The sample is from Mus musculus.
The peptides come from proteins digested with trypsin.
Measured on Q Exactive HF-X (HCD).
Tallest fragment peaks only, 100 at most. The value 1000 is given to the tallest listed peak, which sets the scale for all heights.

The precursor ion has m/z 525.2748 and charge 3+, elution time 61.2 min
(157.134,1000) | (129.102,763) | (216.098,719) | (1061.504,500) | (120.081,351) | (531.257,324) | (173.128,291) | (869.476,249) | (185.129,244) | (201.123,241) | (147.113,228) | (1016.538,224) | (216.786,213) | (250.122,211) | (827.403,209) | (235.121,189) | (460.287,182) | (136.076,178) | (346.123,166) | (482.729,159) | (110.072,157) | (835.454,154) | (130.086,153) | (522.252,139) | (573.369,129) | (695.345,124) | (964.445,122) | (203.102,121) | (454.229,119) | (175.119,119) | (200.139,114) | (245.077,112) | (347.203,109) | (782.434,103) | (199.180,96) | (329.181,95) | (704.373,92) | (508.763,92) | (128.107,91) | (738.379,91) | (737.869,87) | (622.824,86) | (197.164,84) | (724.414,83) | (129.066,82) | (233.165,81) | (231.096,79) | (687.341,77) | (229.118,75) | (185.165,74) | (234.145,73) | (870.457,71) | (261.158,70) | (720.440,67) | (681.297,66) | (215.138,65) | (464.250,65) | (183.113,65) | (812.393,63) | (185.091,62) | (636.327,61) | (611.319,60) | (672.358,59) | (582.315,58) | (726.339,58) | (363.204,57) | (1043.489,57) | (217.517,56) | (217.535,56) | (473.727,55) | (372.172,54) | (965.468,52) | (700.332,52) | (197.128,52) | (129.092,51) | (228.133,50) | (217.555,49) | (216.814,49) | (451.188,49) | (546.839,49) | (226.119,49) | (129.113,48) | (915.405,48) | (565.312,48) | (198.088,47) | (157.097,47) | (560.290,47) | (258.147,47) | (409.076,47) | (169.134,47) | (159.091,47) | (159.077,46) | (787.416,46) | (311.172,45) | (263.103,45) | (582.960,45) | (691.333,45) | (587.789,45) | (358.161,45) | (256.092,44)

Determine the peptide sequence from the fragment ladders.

The neutral mass is 1572.803 Da for the 3+ precursor at m/z 525.2748.

y ions, from the C-terminus, starting at water plus a proton (19.018):
y1 147.113: +128.095 = K
y2 250.122: +103.009 = C
y3 363.204: +113.082 = L/I
y4 464.250: +101.046 = T
y5 611.319: +147.069 = F
y6 726.339: +115.020 = D
y7 827.403: +101.064 = T
y8 964.445: +137.042 = H
y9 1061.504: +97.059 = P
From the final y ion to the full peptide (MH+): 512.31 = a gap, not read here

These singly charged ions give only part of the sequence: [512.31]PHTDFTLCK. L is written for L/I.

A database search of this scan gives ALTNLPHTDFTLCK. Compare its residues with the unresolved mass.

ALTNL weighs 512.296, for the gap of 512.31.
The whole peptide comes to 1572.797 Da, against 1572.803 measured.

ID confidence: 0.99
Labelled peaks: 110.072 is Imm-H, 120.081 is Imm-F, 129.102 is y1-H2O, 130.086 is y1-NH3, 147.113 is y1, 157.134 is a2, 185.129 is b2, 250.122 is y2, 311.172 is internal LTN-H2O, 329.181 is internal LTN, 363.204 is y3, 451.188 is internal PHTD, 464.250 is y4, 473.727 is b9-NH3++, 482.729 is y8++, 522.252 is y9-H2O++, 531.257 is y9++, 587.789 is y10++, 611.319 is y5, 695.345 is y12++, 726.339 is y6, 827.403 is y7, 964.445 is y8, 1043.489 is y9-H2O, 1061.504 is y9